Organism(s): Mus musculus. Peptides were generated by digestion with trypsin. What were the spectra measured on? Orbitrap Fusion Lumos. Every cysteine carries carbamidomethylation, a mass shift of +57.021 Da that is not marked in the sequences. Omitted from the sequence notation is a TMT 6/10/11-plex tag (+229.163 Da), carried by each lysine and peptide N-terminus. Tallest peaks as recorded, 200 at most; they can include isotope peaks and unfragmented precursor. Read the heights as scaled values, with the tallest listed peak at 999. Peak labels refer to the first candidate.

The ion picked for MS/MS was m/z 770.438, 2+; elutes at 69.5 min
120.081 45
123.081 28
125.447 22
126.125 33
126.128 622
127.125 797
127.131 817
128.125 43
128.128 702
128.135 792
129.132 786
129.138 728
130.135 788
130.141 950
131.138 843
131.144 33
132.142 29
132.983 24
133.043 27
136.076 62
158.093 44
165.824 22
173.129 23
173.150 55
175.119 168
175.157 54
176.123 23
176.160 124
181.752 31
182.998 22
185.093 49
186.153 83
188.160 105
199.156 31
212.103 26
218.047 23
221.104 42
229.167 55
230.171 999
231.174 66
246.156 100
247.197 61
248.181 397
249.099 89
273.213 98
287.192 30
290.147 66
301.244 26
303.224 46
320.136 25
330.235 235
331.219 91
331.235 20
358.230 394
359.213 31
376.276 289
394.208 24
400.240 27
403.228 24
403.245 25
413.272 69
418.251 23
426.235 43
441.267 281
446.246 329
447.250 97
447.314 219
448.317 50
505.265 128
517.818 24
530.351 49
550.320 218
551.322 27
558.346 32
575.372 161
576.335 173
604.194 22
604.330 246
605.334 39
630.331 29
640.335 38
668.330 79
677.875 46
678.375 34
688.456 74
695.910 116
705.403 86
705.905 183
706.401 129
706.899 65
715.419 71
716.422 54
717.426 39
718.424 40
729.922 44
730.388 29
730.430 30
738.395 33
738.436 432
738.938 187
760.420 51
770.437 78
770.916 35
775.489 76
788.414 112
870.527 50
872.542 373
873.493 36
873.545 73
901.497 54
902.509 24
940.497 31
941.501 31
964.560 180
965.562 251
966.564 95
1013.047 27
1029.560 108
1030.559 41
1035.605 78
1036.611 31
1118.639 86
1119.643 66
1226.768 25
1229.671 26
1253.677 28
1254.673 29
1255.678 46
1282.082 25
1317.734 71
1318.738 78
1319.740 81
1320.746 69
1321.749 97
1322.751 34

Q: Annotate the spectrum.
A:
126.13 reporter
126.13 reporter
127.13 reporter
127.13 reporter
128.13 reporter
128.13 reporter
128.14 reporter
129.13 reporter
129.14 reporter
130.14 reporter
130.14 reporter
131.14 reporter
131.14 reporter
132.14 reporter iso1
136.08 Imm-Y
230.17 cleaved tag
231.17 cleaved tag iso1
330.24 a1
331.24 a1 iso1
358.23 b1
376.28 y1
426.24 int PSIQ
441.27 b2-64
447.31 y2
448.32 y2 iso1
505.27 b2
558.35 y3-17
575.37 y3
604.33 b3-64
605.33 b3-64 iso1
640.34 a3
668.33 b3
688.46 y4
738.44 p-64^2+
738.94 p-64^2+ iso1
770.44 p^2+
775.49 y5
788.41 b5-64
872.54 y6
873.55 y6 iso1
901.50 b6-64
902.51 b6-64 iso1
1029.56 b7-64
1030.56 b7-64 iso1
1035.61 y7
1036.61 y7 iso1
1118.64 y8-64
1119.64 y8-64 iso1

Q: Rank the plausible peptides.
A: QM[Oxidation]YPSIQAK [99%]

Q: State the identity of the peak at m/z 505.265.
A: The peak at m/z 505.265 belongs to b2, i.e. the first 2 residues (QM), charge 1+.

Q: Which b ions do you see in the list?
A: b1, b2 and b3.

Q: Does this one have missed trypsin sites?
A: Missed sites: 0.

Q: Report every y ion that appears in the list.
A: y1, y2, y3, y4, y5, y6 and y7.